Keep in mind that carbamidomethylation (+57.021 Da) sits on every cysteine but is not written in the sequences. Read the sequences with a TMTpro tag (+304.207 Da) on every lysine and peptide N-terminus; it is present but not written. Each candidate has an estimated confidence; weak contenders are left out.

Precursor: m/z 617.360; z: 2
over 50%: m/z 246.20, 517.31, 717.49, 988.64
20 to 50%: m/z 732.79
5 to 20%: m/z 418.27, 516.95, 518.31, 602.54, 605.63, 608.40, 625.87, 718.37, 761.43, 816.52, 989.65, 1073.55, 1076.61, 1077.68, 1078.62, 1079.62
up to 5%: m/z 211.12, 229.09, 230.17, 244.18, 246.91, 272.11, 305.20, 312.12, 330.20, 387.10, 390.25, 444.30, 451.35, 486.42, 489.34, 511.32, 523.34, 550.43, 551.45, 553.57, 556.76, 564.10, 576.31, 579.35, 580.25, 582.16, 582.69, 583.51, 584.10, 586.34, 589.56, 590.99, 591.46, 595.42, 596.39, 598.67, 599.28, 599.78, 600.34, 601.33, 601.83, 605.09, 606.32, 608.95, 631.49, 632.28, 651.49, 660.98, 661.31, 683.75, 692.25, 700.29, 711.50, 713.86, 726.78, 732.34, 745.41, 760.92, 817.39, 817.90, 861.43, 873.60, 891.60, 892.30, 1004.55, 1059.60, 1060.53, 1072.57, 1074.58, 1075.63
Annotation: 246.20 (y2 +AR), 517.31 (y5 +VGD), 632.28 (y6 +D), 745.41 (y7 +I), 489.34 (b2 +LA), 602.54 (b3 +I), 717.49 (b4 +D), 988.64 (b7 +VGD), 229.09 (y2-NH3), 418.27 (y4 or b1), 816.52 (b5 or y8), 608.40 (precursor-H2O 2+), 518.31 (y5 isotope), 718.37 (b4 isotope), 989.65 (b7 isotope)
Likeliest peptide: LAIDVGDAR 0.99
Modified residues: only the fixed ones
Theoretical neutral mass: 1232.7049 Da
Share of listed intensity explained: 62%
Cleavages seen: 4 of 8
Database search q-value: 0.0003

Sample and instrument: Taxonomy: Streptomyces formicae. Conditions of this sample: material: whole-cell biomass; medium: SFM agar; time: 5 days growth. The peptides come from proteins digested with trypsin. Data were collected with CID fragmentation on Orbitrap Eclipse. The fragment scans are low resolution (about ±0.5 m/z).